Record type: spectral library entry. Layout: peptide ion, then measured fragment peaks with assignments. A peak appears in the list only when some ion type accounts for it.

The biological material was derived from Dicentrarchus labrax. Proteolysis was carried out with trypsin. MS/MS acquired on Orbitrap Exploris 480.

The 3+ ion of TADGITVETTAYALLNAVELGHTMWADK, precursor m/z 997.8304
129.102 : 100.0 [y1-H2O]
130.086 : 8.2 [y1-NH3]
136.076 : 32.9 [imm Y]
145.097 : 26.6 [a2]
147.113 : 17.2 [y1]
155.081 : 32.1 [b2-H2O]
159.092 : 10.2 [imm W]
173.092 : 26.9 [b2]
288.118 : 13.7 [b3]
315.168 : 9.5 [y3-H2O]
316.150 : 15.7 [y3-NH3]
327.129 : 20.5 [b4-H2O]
333.176 : 8.5 [y3]
345.140 : 31.5 [b4]
387.189 : 8.1 [int(DGIT)]
427.180 : 12.6 [int(GHTM)]
430.230 : 30.8 [a5]
440.212 : 16.0 [b5-H2O]
458.225 : 12.7 [b5]
519.258 : 10.4 [y4]
541.260 : 10.8 [b6-H2O]
640.330 : 7.6 [b7-H2O]
751.349 : 11.3 [y6]
888.406 : 10.4 [y7]
945.426 : 23.0 [y8]
1058.510 : 14.7 [y9]
1158.580 : 9.3 [y21-H2O^2]
1167.588 : 7.9 [y21^2]
1187.559 : 24.6 [y10]
1267.650 : 9.1 [y23^2]
1268.621 : 11.1 [y11-H2O]
1286.625 : 18.5 [y11]
1339.626 : 7.8 [y12-H2O]
1357.656 : 15.9 [y12]
1471.706 : 34.5 [y13]
1584.790 : 21.6 [y14]
1697.874 : 14.1 [y15]
1768.922 : 13.5 [y16]
Confidence in the match: 99%

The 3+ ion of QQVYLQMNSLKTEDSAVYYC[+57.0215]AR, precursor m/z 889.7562
136.076 : 57.4 [imm Y]
175.119 : 100.0 [y1]
239.115 : 36.4 [b2-H2O]
240.097 : 71.6 [b2-NH3]
257.125 : 49.5 [b2]
338.185 : 35.4 [b3-H2O]
339.168 : 90.7 [b3-NH3]
502.231 : 49.5 [b4-NH3]
569.246 : 32.3 [y4]
732.317 : 87.4 [y5]
831.386 : 46.2 [y6]
879.895 : 80.8 [y15-H2O^2]
883.754 : 48.8 [parent-H2O^3]
954.435 : 34.7 [y16^2]
989.463 : 61.6 [y8]
1009.953 : 31.4 [y17-NH3^2]
1018.469 : 40.2 [y17^2]
1075.020 : 35.2 [y18^2]
1075.503 : 60.8 [b9-NH3]
1104.479 : 48.5 [y9]
1156.540 : 48.7 [y19^2]
1206.071 : 44.3 [y20^2]
1233.520 : 41.2 [y10]
1334.568 : 90.5 [y11]
1434.720 : 40.2 [b12]
1462.672 : 42.3 [y12]
Confidence in the match: 99%

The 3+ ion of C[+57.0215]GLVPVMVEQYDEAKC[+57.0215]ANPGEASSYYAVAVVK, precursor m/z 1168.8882
129.102 : 3.4 [y1-H2O]
133.043 : 3.3 [a1]
136.076 : 2.1 [imm Y]
147.113 : 3.0 [y1]
169.133 : 5.2 [int(VP-CO)]
190.065 : 1.3 [a2]
197.128 : 6.1 [int(VP)]
218.059 : 23.3 [b2]
246.181 : 3.3 [y2]
270.181 : 1.8 [int(GLV)]
284.123 : 1.6 [int(PGE)]
303.148 : 13.3 [a3]
313.132 : 1.2 [b3-H2O]
328.169 : 5.4 [int(PVM)]
331.143 : 100.0 [b3]
345.249 : 2.6 [y3]
355.160 : 1.5 [int(PGEA)]
402.216 : 13.3 [a4]
416.286 : 7.1 [y4]
427.237 : 4.2 [int(VPVM)]
430.211 : 14.5 [b4]
515.354 : 2.8 [y5]
527.263 : 1.6 [b5]
556.282 : 2.9 [int(PVMVE)]
586.392 : 3.8 [y6]
626.333 : 1.3 [b6]
684.337 : 3.0 [int(PVMVEQ)]
720.873 : 3.5 [y14^2]
749.456 : 2.3 [y7]
757.368 : 2.1 [b7]
912.525 : 1.8 [y8]
999.557 : 2.0 [y9]
1086.583 : 4.2 [y10]
1157.620 : 4.1 [y11]
1196.562 : 2.4 [y22^2]
1260.587 : 1.5 [y23^2]
1286.654 : 1.1 [y12]
1325.118 : 3.0 [y24^2]
1325.612 : 5.5 [y24^2 iso1]
1343.682 : 2.4 [y13]
1374.651 : 2.5 [y25^2]
1440.178 : 3.1 [y26^2]
1440.720 : 21.0 [y14]
1529.224 : 1.2 [y28-H2O^2]
1529.716 : 2.7 [y28-NH3^2]
1538.224 : 22.7 [y28^2]
1554.773 : 3.3 [y15]
1587.750 : 1.3 [y29^2]
1588.261 : 3.2 [y29^2 iso1]
1625.808 : 1.6 [y16]
1626.820 : 1.9 [y16 iso1]
1785.855 : 3.5 [y17]
1913.955 : 1.6 [y18]
Confidence in the match: 99%